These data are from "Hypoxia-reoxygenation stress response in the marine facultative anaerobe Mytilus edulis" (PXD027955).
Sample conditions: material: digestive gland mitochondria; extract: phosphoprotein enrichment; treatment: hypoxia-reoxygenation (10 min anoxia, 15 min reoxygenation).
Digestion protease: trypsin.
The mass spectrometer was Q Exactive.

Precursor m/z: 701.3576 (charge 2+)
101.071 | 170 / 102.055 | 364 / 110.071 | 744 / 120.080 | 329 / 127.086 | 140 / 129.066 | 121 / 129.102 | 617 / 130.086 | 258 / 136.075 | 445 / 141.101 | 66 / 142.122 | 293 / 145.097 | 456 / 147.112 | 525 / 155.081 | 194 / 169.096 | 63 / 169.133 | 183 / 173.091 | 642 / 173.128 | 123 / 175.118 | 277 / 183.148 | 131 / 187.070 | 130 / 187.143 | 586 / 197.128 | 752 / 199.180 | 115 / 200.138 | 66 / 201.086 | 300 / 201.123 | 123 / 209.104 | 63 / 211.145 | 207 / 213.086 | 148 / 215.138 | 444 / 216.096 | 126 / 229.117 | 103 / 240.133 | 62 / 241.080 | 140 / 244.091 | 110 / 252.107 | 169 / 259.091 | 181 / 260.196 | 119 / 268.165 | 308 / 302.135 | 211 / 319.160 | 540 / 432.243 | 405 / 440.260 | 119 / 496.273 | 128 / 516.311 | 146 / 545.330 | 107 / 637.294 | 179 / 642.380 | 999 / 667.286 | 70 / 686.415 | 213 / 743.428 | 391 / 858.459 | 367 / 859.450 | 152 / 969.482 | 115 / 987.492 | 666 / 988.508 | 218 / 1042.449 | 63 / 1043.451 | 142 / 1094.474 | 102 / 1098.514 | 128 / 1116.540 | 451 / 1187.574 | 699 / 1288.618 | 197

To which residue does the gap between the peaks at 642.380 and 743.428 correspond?
Spacing 101.048 -> threonine (T), residue mass 101.048.

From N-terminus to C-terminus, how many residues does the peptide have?
Peptide length = 13 residues.

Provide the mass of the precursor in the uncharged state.
Take the m/z, subtract 1.00728, multiply what remains by 2, and you get 1400.701 Da.

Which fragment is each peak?
102.06: E immonium, 129.10: y1-H2O, 130.09: y1-NH3, 145.10: int(TA-CO), 147.11: y1, 155.08: int(TA-H2O), 173.09: int(TA), 183.15: int(PL-CO), 187.14: a2, 197.13: b2-H2O, 201.09: int(AE), 211.15: int(PL), 215.14: b2, 241.08: int(EE-H2O), 259.09: int(EE), 268.17: b3-H2O, 302.14: y3-NH3, 319.16: y3, 432.24: y4, 496.27: int(PLIGD), 545.33: y5, 642.38: y6, 743.43: y7, 858.46: y8, 969.48: y9-H2O, 987.49: y9, 1116.54: y10, 1187.57: y11, 1288.62: y12

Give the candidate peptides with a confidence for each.
ITAEEDTPLIGDK
Estimated confidence: 99%